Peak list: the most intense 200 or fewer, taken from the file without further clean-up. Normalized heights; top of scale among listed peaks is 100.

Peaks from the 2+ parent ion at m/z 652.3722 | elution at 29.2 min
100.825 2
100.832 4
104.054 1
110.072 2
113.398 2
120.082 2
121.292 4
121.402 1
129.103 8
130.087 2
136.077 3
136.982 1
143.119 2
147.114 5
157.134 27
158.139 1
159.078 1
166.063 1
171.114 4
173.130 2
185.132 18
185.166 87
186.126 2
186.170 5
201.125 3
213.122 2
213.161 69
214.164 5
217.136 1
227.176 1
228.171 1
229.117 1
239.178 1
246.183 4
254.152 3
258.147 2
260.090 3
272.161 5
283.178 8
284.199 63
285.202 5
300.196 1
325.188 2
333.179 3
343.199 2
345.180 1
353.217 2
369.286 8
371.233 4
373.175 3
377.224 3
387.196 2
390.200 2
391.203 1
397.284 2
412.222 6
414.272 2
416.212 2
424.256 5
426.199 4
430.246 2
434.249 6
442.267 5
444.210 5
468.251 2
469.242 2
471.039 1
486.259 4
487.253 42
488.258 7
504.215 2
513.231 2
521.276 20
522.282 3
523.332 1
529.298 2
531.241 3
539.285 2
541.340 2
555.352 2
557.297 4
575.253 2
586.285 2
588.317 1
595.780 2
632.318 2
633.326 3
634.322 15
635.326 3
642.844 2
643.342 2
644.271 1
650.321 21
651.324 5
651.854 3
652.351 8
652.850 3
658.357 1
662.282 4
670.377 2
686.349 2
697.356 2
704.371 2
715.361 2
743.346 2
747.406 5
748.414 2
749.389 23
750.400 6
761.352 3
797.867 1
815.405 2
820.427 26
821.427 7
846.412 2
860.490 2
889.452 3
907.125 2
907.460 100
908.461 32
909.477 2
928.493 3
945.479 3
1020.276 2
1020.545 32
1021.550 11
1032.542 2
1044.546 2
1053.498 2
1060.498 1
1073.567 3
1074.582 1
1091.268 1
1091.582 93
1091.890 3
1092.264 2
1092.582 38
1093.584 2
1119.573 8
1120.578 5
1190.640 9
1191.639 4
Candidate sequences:
* IVAISAVESGMVK - confident
Mods: none | Calculated monoisotopic mass: 1302.7217 Da | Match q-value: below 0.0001 | Source protein: Membrane fusion protein biotin-lipoyl like domain-containing protein (C3Y92_05345, A0A4P6HI28) | Location: 56-68 | Measured neutral mass: 1302.730 Da | Order not fixed by the main ion series: none
Assignments: Imm-M = 104.05; y1-H2O+ = 129.10; y1-NH3+ = 130.09; int VA-CO = 143.12; y1+ = 147.11; int SA = 159.08; int VA = 171.11; int IS-CO = 173.13; a2+ = 185.17; a2+ 13C = 186.17; int IS = 201.13; b2+ = 213.16; b2+ 13C = 214.16; y2-H2O+ = 228.17; y2+ = 246.18; int AIS-H2O = 254.15; int SAV = 258.15; int AIS = 272.16; b3+ = 284.20; b3+ 13C = 285.20; int AISA = 343.20; a4+ = 369.29; int VAIS = 371.23; int VESG = 373.18; y3+ = 377.22; b4+ = 397.28; y4+ = 434.25; y5+ = 521.28; y5+ 13C = 522.28; b6+ = 555.35; y6+ = 650.32; y6+ 13C = 651.32; y7+ = 749.39; y8+ = 820.43; y8+ 13C = 821.43; y9-H2O+ = 889.45; y9+ = 907.46; y9+ 13C = 908.46; y10+ = 1020.55; y10+ 13C = 1021.55; y11-H2O+ = 1073.57; y11+ = 1091.58; y11+ 13C = 1092.58; y11+ 13C2 = 1093.58; y12+ = 1190.64; y12+ 13C = 1191.64

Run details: The sample: material: cells; genotype: wild type; treatment: electron donor: methanol; dose: 20 mM; medium: sulfate basal medium with cobalt and vitamin B12; time: mid-exponential phase. Enzyme used for proteolysis: trypsin. Which instrument and fragmentation? Orbitrap Exploris 480 and HCD.